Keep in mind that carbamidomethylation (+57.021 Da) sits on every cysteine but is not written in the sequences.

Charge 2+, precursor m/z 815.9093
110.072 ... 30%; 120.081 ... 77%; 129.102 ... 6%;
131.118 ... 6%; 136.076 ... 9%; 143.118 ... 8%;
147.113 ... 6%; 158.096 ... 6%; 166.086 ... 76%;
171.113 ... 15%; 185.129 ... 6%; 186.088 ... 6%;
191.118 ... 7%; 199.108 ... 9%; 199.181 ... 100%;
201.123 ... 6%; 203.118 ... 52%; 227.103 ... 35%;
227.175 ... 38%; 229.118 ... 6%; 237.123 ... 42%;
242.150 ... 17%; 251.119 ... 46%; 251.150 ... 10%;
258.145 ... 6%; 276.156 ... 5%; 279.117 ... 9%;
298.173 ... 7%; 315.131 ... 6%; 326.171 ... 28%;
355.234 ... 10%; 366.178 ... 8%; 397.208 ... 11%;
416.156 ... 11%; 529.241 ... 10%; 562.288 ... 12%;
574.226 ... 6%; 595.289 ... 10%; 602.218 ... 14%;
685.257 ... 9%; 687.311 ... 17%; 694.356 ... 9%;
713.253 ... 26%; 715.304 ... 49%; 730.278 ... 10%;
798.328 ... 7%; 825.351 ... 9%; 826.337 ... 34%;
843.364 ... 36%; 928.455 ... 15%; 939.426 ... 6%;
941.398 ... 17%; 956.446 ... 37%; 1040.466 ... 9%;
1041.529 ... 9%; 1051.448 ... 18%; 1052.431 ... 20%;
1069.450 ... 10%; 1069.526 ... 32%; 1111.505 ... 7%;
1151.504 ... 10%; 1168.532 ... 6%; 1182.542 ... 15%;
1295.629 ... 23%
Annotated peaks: 166.086: y1, 237.123: y2, 562.288: y5, 227.175: b2, 355.234: b3, 956.446: b8, 1069.526: b9, 1295.629: b11, 939.426: b8-NH3, 199.181: a2, 928.455: a8, 143.118: int(VA-CO), 171.113: int(VA), 186.088: int(QG), 199.108: int(PE-CO), 201.123: int(EV-CO), 227.103: int(PE), 229.118: int(EV), 242.150: int(LQ), 251.150: int(HL), 315.131: int(QGE), 326.171: int(PEV), 366.178: int(DHL), 397.208: int(PEVA), 416.156: int(YDH), 529.241: int(YDHL), 110.072: immonium H, 120.081: immonium F, 136.076: immonium Y
Interpretation: ILQGEYDHLPEVAF (high)
Modifications: none
Molecular formula: C76H111N17O23
Calculated monoisotopic mass: 1629.8039 Da
Bond coverage: 7 of 13
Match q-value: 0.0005
Cleavage: one end was not made by the enzyme
Residues the ladder does not order: G4-H8, P10-E11

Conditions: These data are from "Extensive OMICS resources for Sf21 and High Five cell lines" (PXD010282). Species in the dataset: Spodoptera frugiperda and Trichoplusia ni. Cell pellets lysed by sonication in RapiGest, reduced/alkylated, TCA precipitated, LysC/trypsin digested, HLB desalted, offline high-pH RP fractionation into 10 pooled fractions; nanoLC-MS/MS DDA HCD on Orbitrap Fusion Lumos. Sample details: strain: Sf21; material: cells; extract: tryptic peptides, high pH reversed-phase prefractionated; method: MaxQuant Andromeda peak list, HCD FTMS. The protease used was trypsin. Fragment peaks have been charge-reduced to 1+ wherever their charge could be determined.